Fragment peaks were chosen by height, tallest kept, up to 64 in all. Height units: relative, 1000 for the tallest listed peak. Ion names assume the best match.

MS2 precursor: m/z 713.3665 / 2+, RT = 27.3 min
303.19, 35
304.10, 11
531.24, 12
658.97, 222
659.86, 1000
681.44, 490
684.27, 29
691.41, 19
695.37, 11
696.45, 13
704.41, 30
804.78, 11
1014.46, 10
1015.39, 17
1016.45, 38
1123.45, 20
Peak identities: [(704.41, "precursor-H2O²⁺")]
Proposed sequence: [TMT6plex]-M[Oxidation]ENDESVK[TMT6plex], probability 0.60

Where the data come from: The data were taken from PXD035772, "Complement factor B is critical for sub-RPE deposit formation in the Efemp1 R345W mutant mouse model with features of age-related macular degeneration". The sample is from Mus musculus. Cleaved with trypsin. Instrument = Orbitrap Fusion Lumos; fragmentation = CID. MS2 resolution: low (0.5 m/z tolerance).